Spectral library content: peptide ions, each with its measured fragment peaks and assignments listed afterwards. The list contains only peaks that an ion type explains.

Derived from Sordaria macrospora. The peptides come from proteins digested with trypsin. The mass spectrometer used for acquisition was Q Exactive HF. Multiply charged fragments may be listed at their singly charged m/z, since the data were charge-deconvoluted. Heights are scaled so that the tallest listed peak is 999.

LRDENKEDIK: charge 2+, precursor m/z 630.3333
[129.103]=112(y1-H2O) [130.087]=59(y1-NH3) [147.113]=149(y1) [242.186]=25(y2-H2O) [253.166]=34(b2-NH3)
[260.197]=263(y2) [270.193]=19(b2) [375.224]=37(y3) [385.219]=30(b3) [486.261]=13(y4-H2O)
[491.734]=18(b8-H2O++) [492.230]=21(b8-NH3++) [504.270]=15(y4) [514.262]=28(b4) [628.305]=39(b5)
[739.377]=13(b6-NH3) [756.401]=51(b6) [857.446]=17(a7) [867.430]=64(b7-H2O) [885.443]=87(b7)
[982.461]=12(b8-H2O) [983.449]=30(b8-NH3) [990.477]=16(y8) [1000.471]=628(b8) [1085.561]=173(a9)
[1096.529]=19(b9-NH3) [1113.554]=142(b9) [1259.661]=999(parent)
Posterior probability: 99%

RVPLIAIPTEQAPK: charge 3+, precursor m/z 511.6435
[129.103]=75(y1-H2O) [130.087]=36(y1-NH3) [147.113]=56(y1) [169.098]=24(internal AP) [171.113]=37(internal PT-CO)
[199.109]=52(internal PT) [226.155]=25(y2-H2O) [244.166]=129(y2) [310.138]=38(internal PTE-H2O) [315.204]=60(y3)
[328.149]=52(internal PTE) [426.234]=22(y4-NH3) [438.319]=31(a4) [443.263]=47(y4) [456.208]=71(internal PTEQ)
[466.315]=275(b4) [527.248]=171(internal PTEQA) [551.402]=54(a5) [572.307]=49(y5) [579.399]=419(b5)
[622.441]=215(a6) [650.436]=999(b6) [673.346]=132(y6) [735.524]=187(a7) [752.388]=46(y7-H2O)
[763.521]=142(b7) [770.406]=951(y7)
Posterior probability: 99%

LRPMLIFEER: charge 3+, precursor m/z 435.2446
[102.056]=32(immonium E) [112.087]=27(immonium R-NH3) [120.081]=463(immonium F) [158.093]=67(y1-NH3) [175.119]=362(y1)
[201.106]=29(internal PM-CO) [229.100]=24(internal PM) [249.124]=68(internal FE-CO) [253.166]=121(b2-NH3) [270.192]=103(b2)
[277.119]=46(internal FE) [286.152]=30(y2-H2O) [287.134]=59(y2-NH3) [304.162]=399(y2) [415.195]=62(y3-H2O)
[433.205]=342(y3) [470.290]=76(a4) [498.288]=375(b4) [563.245]=37(y4-NH3) [580.273]=999(y4)
[583.375]=637(a5) [611.371]=872(b5) [693.357]=165(y5) [696.460]=127(a6) [724.460]=95(b6)
Posterior probability: 99%

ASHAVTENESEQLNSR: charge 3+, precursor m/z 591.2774
[175.119]=440(y1) [189.087]=98(internal ES-CO) [199.072]=128(internal ES-H2O) [209.104]=103(internal HA) [217.082]=118(internal ES)
[226.083]=151(internal EN-H2O) [231.098]=78(internal TE) [244.094]=138(internal EN) [262.152]=226(y2) [278.125]=81(b3-H2O)
[296.136]=298(b3) [345.140]=92(internal TEN) [359.168]=157(y3-NH3) [376.195]=634(y3) [438.247]=96(a5)
[466.242]=556(b5) [489.279]=817(y4) [549.278]=219(b6-H2O) [567.294]=222(b6) [599.327]=200(y5-H2O)
[600.312]=328(y5-NH3) [617.339]=999(y5) [696.333]=232(b7) [728.364]=245(y6-H2O) [746.382]=674(y6)
[793.356]=110(b8-NH3) [810.376]=403(b8) [816.393]=113(y7-NH3) [833.413]=868(y7) [939.418]=303(b9)
[962.456]=108(y8)
Posterior probability: 99%

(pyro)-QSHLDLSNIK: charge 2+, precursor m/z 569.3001
[84.082]=217(immonium K-NH3) [86.097]=999(immonium L/I) [87.056]=87(immonium N) [110.072]=426(immonium H) [129.103]=377(y1-H2O)
[130.087]=279(y1-NH3) [147.113]=512(y1) [202.083]=65(internal SN) [225.099]=59(internal SH) [229.118]=54(internal LD)
[260.197]=130(y2) [308.136]=246(a3) [318.120]=110(b3-H2O) [336.131]=920(b3) [374.241]=77(y3)
[421.220]=267(a4) [449.215]=214(b4) [461.273]=168(y4) [564.241]=535(b5) [574.361]=153(y5)
[649.332]=183(a6) [677.326]=241(b6) [689.385]=484(y6) [746.345]=174(b7-H2O) [764.356]=98(b7)
[802.470]=240(y7) [860.386]=154(b8-H2O) [878.402]=270(b8) [939.529]=230(y8) [1137.587]=783(parent)
Posterior probability: 99%